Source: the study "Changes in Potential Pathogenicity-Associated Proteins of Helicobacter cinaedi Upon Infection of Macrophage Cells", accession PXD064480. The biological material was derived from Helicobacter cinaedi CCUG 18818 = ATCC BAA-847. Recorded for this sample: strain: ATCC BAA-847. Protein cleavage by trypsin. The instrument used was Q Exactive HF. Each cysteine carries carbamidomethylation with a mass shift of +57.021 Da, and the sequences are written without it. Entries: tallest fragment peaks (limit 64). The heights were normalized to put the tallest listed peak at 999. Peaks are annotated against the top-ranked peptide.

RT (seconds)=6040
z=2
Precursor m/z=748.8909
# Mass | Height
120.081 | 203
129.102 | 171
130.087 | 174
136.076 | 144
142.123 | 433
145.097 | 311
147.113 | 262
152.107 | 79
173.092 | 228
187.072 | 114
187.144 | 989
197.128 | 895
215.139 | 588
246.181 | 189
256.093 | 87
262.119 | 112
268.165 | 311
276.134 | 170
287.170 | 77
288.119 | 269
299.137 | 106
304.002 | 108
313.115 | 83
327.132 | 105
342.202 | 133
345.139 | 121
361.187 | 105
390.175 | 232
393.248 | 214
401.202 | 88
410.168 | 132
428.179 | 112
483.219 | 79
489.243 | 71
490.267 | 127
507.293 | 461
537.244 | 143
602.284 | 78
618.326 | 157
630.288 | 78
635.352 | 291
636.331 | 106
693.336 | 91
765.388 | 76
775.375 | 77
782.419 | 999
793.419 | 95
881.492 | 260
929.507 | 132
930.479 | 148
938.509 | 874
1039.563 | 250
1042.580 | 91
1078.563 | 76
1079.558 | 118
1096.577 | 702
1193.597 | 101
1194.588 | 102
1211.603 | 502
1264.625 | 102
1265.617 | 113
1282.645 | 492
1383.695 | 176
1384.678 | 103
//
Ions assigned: {"immonium F": 120.08, "y(1)-H2O+": 129.10, "y(1)-NH3+": 130.09, "internal TA-CO": 145.10, "y(1)+": 147.11, "internal TA": 173.09, "internal AD": 187.07, "a(2)+": 187.14, "b(2)-H2O+": 197.13, "b(2)+": 215.14, "y(2)+": 246.18, "internal NF": 262.12, "b(3)-H2O+": 268.17, "internal FQ": 276.13, "internal TAD": 288.12, "internal TADG": 345.14, "internal NFV": 361.19, "internal FQN": 390.18, "y(3)+": 393.25, "b(4)+": 401.20, "internal VFQN": 489.24, "y(4)-NH3+": 490.27, "y(4)+": 507.29, "internal FQNF": 537.24, "y(5)-NH3+": 618.33, "y(5)+": 635.35, "y(6)-NH3+": 765.39, "y(6)+": 782.42, "y(7)+": 881.49, "y(8)+": 938.51, "y(9)+": 1039.56, "y(10)-H2O+": 1078.56, "y(10)-NH3+": 1079.56, "y(10)+": 1096.58, "y(11)-H2O+": 1193.60, "y(11)-NH3+": 1194.59, "y(11)+": 1211.60, "y(12)-H2O+": 1264.63, "y(12)-NH3+": 1265.62, "y(12)+": 1282.65, "y(13)+": 1383.70}
Leading candidate: ITADGTGVFQNFVK
Reliability: near certain
Competing matches: none found
Modified residues: none
Elemental formula: C68H105N17O21
Error: +0.1 ppm
Share of listed intensity explained: 82%
Bond coverage: 13 of 13
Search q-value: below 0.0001
Protein match: Flagellar hook protein FlgE (flgE, A0AAI8QG01)
Location: 341-354
Precursor neutral mass: 1495.767 Da
Stretches of unproven order: none